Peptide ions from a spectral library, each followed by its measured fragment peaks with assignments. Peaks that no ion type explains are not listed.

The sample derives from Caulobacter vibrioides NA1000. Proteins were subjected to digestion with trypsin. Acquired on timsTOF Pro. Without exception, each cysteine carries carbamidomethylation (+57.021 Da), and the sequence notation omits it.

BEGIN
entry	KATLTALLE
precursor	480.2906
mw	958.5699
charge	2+
(414.265, 6) b4+
(497.305, 5) b5-H2O+
(515.320, 8) b5+
(558.356, 16) a6+
(586.355, 74) b6+
(681.433, 29) b7-H2O+
(699.435, 100) b7+
(794.515, 7) b8-H2O+
(812.517, 14) b8+
END
Certainty: 95%

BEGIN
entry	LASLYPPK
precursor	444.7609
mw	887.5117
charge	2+
(244.163, 11) y2+
(252.641, 2) y4++
(254.150, 2) b3-H2O+
(261.121, 5) int. YP
(272.156, 3) b3+
(323.205, 6) y3-H2O+
(341.216, 100) y3+
(343.694, 3) y6-H2O++
(364.184, 3) int. SLY
(435.224, 3) int. ASLY
(486.268, 1) y4-H2O+
(487.247, 2) y4-NH3+
(504.281, 32) y4+
(617.366, 5) y5+
(686.385, 2) y6-H2O+
(704.395, 66) y6+
(757.429, 4) y7-H2O+
(775.433, 44) y7+
END
Certainty: 99%

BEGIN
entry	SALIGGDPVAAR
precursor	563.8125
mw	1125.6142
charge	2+
(272.156, 17) b3+
(300.163, 2) y3-NH3+
(428.233, 3) y9++
(484.771, 1) y10++
(513.311, 29) y5+
(554.807, 3) precursor-H2O++
(610.327, 1) y6-H2O+
(628.338, 5) y6+
(667.346, 1) y7-H2O+
(685.359, 17) y7+
(742.381, 100) y8+
(855.468, 31) y9+
(968.554, 11) y10+
END
Certainty: 99%

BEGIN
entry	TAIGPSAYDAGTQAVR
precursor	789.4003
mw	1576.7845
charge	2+
(274.186, 2) y2+
(286.171, 2) b3+
(345.224, 2) y3+
(358.174, 2) int. AGTQ
(440.246, 3) b5+
(473.282, 5) y4+
(509.264, 2) b6-H2O+
(534.220, 3) int. PSAYD
(574.326, 4) y5+
(580.314, 4) b7-H2O+
(598.322, 5) b7+
(631.351, 18) y6+
(637.810, 2) y13-H2O++
(702.390, 14) y7+
(761.377, 4) b8+
(817.415, 29) y8+
(876.414, 4) b9+
(963.442, 1) y9-NH3+
(980.477, 35) y9+
(1051.528, 2) y10+
(1138.557, 6) y11+
(1217.580, 4) y12-H2O+
(1235.599, 51) y12+
(1275.604, 5) y13-NH3+
(1292.621, 100) y13+
(1405.699, 66) y14+
(1476.736, 5) y15+
(1577.786, 91) precursor+
END
Certainty: 99%